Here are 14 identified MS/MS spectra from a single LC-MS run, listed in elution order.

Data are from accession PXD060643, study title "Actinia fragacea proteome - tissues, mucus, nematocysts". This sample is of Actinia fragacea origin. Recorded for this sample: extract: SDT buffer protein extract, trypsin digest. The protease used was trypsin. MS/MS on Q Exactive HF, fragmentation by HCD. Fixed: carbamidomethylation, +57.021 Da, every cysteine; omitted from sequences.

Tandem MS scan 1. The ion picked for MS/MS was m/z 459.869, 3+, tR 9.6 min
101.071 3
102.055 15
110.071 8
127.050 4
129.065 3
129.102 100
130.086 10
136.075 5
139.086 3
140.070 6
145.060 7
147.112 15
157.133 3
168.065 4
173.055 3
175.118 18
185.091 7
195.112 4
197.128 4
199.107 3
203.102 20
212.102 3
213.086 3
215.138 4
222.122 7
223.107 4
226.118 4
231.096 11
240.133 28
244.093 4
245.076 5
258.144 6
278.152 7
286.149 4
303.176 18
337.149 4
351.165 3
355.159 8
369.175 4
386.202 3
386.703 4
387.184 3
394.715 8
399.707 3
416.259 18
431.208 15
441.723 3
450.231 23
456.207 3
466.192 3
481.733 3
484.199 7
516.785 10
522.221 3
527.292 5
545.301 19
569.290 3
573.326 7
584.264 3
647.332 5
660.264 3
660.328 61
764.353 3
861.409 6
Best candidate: DGNETPNKDEMK (confidence 90%)
From protein: Uncharacterized protein LOC116297682 (LOC116297682, A0A6P8HZL6); Protein positions: 26-37; Order not shown by the fragments: D1-G2, N3-E4, N7-K8, D9-E10
Matched peaks:
129.10,y1-H2O
102.06,immonium E
147.11,y1
431.21,y7²⁺
130.09,y1-NH3
278.15,y2
145.06,a2
861.41,y7
522.22,y4
481.73,y8²⁺
173.06,b2
764.35,y6

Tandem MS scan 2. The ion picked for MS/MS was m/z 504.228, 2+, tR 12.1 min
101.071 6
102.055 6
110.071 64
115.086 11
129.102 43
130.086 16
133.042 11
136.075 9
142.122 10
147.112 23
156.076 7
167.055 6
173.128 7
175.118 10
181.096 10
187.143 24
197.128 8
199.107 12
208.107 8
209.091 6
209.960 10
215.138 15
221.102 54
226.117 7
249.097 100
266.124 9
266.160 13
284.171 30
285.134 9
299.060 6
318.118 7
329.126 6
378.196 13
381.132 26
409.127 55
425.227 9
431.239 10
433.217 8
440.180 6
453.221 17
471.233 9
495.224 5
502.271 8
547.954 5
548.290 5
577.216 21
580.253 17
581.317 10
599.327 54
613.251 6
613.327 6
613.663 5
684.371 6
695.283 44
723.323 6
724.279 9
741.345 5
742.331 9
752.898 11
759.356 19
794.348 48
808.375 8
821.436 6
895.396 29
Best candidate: [Gln->pyro-Glu]-QHCPAFHK (confidence 99%)
Order not shown by the fragments: Q1-H2
Matched peaks:
249.10,b2
110.07,immonium H
409.13,b3
599.33,y5
221.10,a2
129.10,y1-H2O
284.17,y2
381.13,a3
147.11,y1
577.22,b5
759.36,y6
453.22,internal-PAFH
130.09,y1-NH3
266.16,y2-H2O
133.04,immonium C(cam)
431.24,y3
742.33,y6-NH3
724.28,b6
285.13,internal-FH
502.27,y4
329.13,internal-CPA
101.07,immonium Q
495.22,prec-H2O²⁺

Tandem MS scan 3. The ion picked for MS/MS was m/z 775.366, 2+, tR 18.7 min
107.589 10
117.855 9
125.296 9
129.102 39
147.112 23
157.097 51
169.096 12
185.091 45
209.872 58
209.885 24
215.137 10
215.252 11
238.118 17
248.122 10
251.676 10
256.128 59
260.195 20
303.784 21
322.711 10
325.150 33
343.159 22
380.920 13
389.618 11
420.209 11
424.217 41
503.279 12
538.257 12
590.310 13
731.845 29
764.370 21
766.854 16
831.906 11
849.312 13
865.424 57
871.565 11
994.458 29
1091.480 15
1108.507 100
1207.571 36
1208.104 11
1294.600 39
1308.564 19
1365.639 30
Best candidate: SPASVNETSSSNELK (confidence 99%)
From protein: Protein PRRC2C-like (LOC116297697, A0A6P8IAU6); Protein positions: 2548-2562; Order not shown by the fragments: N12-E13
Matched peaks:
1108.51,y10
256.13,b3
865.42,y8
157.10,a2
185.09,b2
424.22,b5-H2O
1294.60,y12
129.10,y1-H2O
1207.57,y11
325.15,b4-H2O
1365.64,y13
994.46,y9
731.85,y14²⁺
147.11,y1
343.16,b4
764.37,y7
260.20,y2
238.12,b3-H2O
766.85,prec-NH3²⁺
1091.48,y10-NH3
590.31,y5
503.28,y4
538.26,b6-H2O
169.10,internal-PA

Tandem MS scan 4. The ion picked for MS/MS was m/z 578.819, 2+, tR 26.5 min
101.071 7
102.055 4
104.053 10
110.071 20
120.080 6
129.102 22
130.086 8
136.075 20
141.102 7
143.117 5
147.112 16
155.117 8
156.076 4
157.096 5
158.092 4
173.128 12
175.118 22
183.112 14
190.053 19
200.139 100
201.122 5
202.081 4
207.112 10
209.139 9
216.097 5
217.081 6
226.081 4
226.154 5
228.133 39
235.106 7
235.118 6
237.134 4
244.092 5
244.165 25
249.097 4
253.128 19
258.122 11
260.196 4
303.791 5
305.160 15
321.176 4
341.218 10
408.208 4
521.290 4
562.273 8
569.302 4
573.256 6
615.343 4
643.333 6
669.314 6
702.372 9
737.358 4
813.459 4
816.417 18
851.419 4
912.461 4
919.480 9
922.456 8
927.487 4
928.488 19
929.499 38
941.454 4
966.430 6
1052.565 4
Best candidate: NILNSGSQVPK (confidence 99%)
From protein: protein-tyrosine-phosphatase (LOC116306474, A0A6P8IY58); Protein positions: 895-905; Order not shown by the fragments: N1-I2, G6-V9
Matched peaks:
200.14,a2
228.13,b2
929.50,y9
244.17,y2
129.10,y1-H2O
816.42,y8
147.11,y1
341.22,b3
702.37,y7
130.09,y1-NH3
101.07,immonium Q
669.31,b7-NH3
226.15,y2-H2O
615.34,y6

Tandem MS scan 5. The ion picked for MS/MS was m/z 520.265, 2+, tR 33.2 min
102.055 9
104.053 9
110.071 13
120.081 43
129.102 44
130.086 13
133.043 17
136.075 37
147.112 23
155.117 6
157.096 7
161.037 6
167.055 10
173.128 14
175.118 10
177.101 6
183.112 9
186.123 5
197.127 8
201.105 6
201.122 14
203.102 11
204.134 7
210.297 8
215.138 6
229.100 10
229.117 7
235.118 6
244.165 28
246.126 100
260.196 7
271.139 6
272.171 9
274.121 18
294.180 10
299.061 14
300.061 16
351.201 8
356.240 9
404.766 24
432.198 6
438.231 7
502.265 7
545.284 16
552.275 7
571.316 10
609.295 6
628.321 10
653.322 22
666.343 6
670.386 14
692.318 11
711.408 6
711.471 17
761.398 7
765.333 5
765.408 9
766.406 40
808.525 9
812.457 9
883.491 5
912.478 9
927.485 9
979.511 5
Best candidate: CIITNSFGK (confidence 99%)
From protein: Titin-like isoform X3 (LOC116288075, A0A6P8HDK5); Protein positions: 3815-3823; Order not shown by the fragments: C1-I2
Matched peaks:
246.13,a2
129.10,y1-H2O
120.08,immonium F
766.41,y7
147.11,y1
653.32,y6
274.12,b2
133.04,a1
130.09,y1-NH3
351.20,y3
438.23,y4
204.13,y2
552.28,y5
186.12,y2-H2O
Likely also present: GVNVVIEGPR [z=2] - b2 157.10, y1 175.12, b3 271.14, y2 272.17, y5 571.32, y6 670.39, y8 883.49

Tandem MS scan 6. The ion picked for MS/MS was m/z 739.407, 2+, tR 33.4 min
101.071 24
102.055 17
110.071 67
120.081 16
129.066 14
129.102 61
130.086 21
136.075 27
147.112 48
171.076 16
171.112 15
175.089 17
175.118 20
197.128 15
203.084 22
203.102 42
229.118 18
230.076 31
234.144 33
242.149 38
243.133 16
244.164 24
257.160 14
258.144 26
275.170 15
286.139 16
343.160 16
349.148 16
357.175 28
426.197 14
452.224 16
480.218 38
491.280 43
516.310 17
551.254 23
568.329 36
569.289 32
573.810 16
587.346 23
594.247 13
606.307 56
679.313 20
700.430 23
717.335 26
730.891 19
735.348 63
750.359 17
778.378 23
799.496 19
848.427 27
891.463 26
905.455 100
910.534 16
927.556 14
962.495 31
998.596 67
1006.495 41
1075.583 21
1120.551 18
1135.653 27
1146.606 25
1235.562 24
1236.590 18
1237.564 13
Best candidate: NDLHAQVLALQQK (confidence 99%)
From protein: Major antigen-like (LOC116302483, A0A6P8IMP2); Protein positions: 673-685; Order not shown by the fragments: N1-D2
Matched peaks:
110.07,immonium H
998.60,y9
129.10,y1-H2O
147.11,y1
480.22,b4
568.33,y10²⁺
230.08,b2
962.50,b9
1135.65,y10
891.46,b8
258.14,y2-NH3
101.07,immonium Q
587.35,y5
551.25,b5
700.43,y6
778.38,b7
1075.58,b10
130.09,y1-NH3
679.31,b6
730.89,prec-NH3²⁺
799.50,y7
516.31,y4
452.22,a4
343.16,b3
910.53,y8-NH3
275.17,y2
257.16,y2-H2O
927.56,y8

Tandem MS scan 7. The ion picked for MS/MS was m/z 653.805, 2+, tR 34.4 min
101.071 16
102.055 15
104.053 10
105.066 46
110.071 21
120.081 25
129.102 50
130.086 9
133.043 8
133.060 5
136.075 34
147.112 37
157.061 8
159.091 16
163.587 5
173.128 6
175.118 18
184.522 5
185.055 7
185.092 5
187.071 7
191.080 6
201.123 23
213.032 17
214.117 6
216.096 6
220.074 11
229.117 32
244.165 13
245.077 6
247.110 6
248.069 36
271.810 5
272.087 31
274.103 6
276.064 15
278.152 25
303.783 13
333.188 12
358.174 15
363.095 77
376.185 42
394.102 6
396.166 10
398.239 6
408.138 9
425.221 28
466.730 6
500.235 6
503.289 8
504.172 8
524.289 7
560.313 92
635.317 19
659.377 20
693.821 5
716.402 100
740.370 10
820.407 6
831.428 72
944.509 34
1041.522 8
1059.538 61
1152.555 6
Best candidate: SCDLDGVGGISAR (confidence 99%)
From protein: SPARC-like (LOC116297971, A0A6P8IBH4); Protein positions: 193-205; Order not shown by the fragments: S1-C2, G9-I10, S11-A12
Matched peaks:
716.40,y8
560.31,y6
363.10,b3
831.43,y9
1059.54,y11
248.07,b2
944.51,y10
229.12,internal-DL
201.12,internal-IS
659.38,y7
175.12,y1
276.06,internal-CD
333.19,y3
220.07,a2
503.29,y5
504.17,internal-CDLD
133.04,immonium C(cam)
1041.52,y11-H2O
173.13,internal-IS-CO
214.12,internal-GVG

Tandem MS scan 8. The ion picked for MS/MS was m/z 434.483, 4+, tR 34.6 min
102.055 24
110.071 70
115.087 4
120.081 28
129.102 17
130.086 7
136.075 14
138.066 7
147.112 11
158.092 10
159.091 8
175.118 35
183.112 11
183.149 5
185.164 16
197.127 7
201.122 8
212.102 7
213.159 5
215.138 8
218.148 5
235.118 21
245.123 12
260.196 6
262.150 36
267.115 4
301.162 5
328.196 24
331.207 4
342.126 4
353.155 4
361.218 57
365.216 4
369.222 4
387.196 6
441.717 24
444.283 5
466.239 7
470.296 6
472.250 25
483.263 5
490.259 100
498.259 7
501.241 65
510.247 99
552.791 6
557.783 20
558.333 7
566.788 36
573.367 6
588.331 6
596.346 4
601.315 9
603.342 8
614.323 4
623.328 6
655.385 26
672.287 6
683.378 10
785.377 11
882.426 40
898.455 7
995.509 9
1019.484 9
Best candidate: HPLDRPSTDLLEVSR (confidence 99%)
From protein: Spectrin beta chain (LOC116290061, A0A6P8HCV3); Protein positions: 9-23; Order not shown by the fragments: H1-P2, L3-D9
Matched peaks:
490.26,y4
510.25,b9²⁺
110.07,immonium H
501.24,b9-H2O²⁺
361.22,y3
566.79,b10²⁺
262.15,y2
175.12,y1
472.25,y4-H2O
102.06,immonium E
235.12,b2
557.78,b10-H2O²⁺
245.12,y2-NH3
158.09,y1-NH3
601.32,b5-H2O
1019.48,b9
603.34,y5
623.33,b11²⁺
301.16,b5-H2O²⁺
614.32,b11-H2O²⁺

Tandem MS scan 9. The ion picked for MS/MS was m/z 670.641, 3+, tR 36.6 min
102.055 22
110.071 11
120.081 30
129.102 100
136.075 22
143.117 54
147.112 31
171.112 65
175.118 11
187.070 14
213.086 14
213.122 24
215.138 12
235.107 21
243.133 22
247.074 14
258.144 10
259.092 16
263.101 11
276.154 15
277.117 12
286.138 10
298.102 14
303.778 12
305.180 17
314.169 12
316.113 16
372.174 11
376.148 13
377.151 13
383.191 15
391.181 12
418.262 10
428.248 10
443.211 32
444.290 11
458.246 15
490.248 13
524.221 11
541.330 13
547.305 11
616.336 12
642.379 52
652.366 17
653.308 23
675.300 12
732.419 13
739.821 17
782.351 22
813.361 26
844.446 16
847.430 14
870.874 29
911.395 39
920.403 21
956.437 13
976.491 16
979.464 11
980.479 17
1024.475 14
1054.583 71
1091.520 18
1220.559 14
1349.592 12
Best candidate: VAVDFEEEDDEGKEISAK (confidence 99%)
From protein: Uncharacterized protein LOC116291117 (LOC116291117, A0A6P8HCD2); Protein positions: 27-44; Order not shown by the fragments: V1-A2, D10-E11, G12-K13, S16-A17
Matched peaks:
129.10,y1-H2O
171.11,b2
143.12,a2
911.40,y16-H2O²⁺
147.11,y1
120.08,immonium F
870.87,y15²⁺
813.36,y14²⁺
102.06,immonium E
920.40,y16²⁺
1091.52,y10
305.18,y3
739.82,y13²⁺
844.45,y8-NH3
976.49,y9
1220.56,y11
732.42,y7
1349.59,y12
675.30,y12²⁺
547.31,y5
286.14,internal-AVD
418.26,y4
428.25,internal-GKEI
Likely also present: EGEIEEYVDEK [z=2] - b2 187.07, y2 276.15, b3 316.11, y3 391.18, y4 490.25, y5 653.31, y6 782.35, y8 1024.48

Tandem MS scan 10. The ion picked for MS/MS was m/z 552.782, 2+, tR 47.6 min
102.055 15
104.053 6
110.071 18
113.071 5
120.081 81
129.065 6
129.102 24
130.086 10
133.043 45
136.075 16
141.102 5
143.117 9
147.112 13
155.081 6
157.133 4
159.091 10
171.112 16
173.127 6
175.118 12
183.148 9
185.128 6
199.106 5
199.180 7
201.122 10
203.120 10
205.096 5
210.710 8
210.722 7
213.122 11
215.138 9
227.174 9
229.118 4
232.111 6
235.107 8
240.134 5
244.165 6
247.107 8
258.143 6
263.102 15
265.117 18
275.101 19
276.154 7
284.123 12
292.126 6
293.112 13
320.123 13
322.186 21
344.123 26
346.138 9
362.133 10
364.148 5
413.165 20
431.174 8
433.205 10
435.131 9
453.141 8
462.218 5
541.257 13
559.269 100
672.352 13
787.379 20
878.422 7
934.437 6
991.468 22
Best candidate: LGFDIPGEEK (confidence 99%)
From protein: FGFR1 oncogene partner-like isoform X1 (LOC116294593, A0A6P8HZI7); Protein positions: 358-367; Order not shown by the fragments: G7-E8
Matched peaks:
559.27,y5
120.08,immonium F
129.10,y1-H2O
991.47,y9
413.17,internal-PGEE
787.38,y7
171.11,b2
102.06,immonium E
320.12,internal-GFD
541.26,y5-H2O
672.35,y6
147.11,y1
284.12,internal-PGE
433.21,b4
130.09,y1-NH3
143.12,a2
276.15,y2
258.14,y2-H2O
462.22,y4

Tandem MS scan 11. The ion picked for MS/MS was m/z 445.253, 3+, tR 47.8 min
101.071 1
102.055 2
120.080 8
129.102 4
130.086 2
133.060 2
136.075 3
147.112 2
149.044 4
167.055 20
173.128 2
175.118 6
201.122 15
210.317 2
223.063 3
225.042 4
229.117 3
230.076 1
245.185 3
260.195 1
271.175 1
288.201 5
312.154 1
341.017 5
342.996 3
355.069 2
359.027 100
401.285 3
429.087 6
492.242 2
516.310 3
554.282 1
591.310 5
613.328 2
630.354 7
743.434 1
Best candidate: KAYEVLNDILR (confidence 99%)
From protein: RNA-binding protein RO60 (LOC116296927, A0A6P8HZQ9); Protein positions: 127-137; Order not shown by the fragments: K1-E4
Matched peaks:
630.35,y5
175.12,y1
288.20,y2
591.31,b5
401.29,y3
516.31,y4
136.08,immonium Y
492.24,b4
613.33,y5-NH3
102.06,immonium E
743.43,y6
271.18,y2-NH3

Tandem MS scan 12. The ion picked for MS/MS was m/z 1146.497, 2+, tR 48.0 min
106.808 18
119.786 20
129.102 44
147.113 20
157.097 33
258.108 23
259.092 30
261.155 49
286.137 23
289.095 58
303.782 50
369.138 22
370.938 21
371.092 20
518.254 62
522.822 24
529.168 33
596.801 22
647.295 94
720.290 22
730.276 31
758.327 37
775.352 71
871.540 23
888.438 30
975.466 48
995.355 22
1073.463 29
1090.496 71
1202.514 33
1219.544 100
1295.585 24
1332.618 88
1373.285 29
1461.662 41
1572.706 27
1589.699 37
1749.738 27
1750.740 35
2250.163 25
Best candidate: GVEEQCQELEDSLQEEQNK (confidence 99%)
From protein: Myosin heavy chain, striated muscle-like isoform X1 (LOC116299520, A0A6P8IE54); Protein positions: 988-1006; Order not shown by the fragments: G1-V2, E4-Q5, E16-Q17
Matched peaks:
1219.54,y10
647.30,y5
1332.62,y11
775.35,y6
1090.50,y9
518.25,y4
289.10,internal-QC
261.16,y2
975.47,y8
129.10,a2
1461.66,y12
1589.70,y13
758.33,y6-NH3
1750.74,y14 iso1
157.10,b2
888.44,y7
259.09,internal-EE
1073.46,b9
1572.71,y13-NH3
1749.74,y14
258.11,internal-EQ
286.14,b3
147.11,y1

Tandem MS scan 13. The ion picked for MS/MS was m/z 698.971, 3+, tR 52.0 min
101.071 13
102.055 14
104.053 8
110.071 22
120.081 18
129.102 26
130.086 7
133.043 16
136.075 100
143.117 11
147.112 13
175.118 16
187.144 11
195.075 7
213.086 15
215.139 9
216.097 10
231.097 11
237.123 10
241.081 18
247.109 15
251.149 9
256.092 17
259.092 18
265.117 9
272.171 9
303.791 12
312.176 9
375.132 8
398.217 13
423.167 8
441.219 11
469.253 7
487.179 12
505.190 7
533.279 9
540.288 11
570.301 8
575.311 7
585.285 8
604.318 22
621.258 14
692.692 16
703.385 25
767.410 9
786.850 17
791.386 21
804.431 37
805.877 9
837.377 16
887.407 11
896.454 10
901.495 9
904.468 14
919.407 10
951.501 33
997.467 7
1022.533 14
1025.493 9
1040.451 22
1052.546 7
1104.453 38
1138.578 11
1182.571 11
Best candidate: EEYTAFLHPEEYEYM[Oxidation]K (confidence 90%)
From protein: Reticulocalbin-3 (LOC116296008, A0A6P8HWS6); Protein positions: 192-207; Order not shown by the fragments: A5-L7, P9-M15
Matched peaks:
136.08,immonium Y
1104.45,y8
129.10,y1-H2O
110.07,immonium H
1040.45,y8-CH4SO
120.08,immonium F
241.08,b2-H2O
259.09,b2
786.85,y12²⁺
837.38,y13²⁺
621.26,y9²⁺
102.06,a1
147.11,y1
398.22,internal-FLH
231.10,a2
104.05,immonium M
130.09,y1-NH3
505.19,b4-H2O
469.25,internal-AFLH

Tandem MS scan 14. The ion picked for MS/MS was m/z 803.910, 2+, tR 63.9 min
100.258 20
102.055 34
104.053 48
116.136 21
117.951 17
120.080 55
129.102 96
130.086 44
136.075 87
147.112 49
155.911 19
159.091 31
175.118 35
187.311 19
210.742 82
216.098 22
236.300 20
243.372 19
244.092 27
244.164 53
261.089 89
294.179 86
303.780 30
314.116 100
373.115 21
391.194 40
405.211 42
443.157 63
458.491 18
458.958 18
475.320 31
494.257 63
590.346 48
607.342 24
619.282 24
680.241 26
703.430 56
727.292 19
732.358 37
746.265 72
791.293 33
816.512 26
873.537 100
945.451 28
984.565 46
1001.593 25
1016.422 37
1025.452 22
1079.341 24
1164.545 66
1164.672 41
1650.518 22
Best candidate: [Gln->pyro-Glu]-QAMEYQGIIDSLKK (confidence 99%)
From protein: Major antigen-like (LOC116302483, A0A6P8IMP2); Protein positions: 727-740; Order not shown by the fragments: Q1-M3, S11-K13
Matched peaks:
873.54,y8
314.12,b3
129.10,y1-H2O
136.08,immonium Y
443.16,b4
703.43,y6
147.11,y1
104.05,immonium M
590.35,y5
984.57,y9-NH3
130.09,y1-NH3
102.06,immonium E
791.29,b7
475.32,y4
816.51,y7
1001.59,y9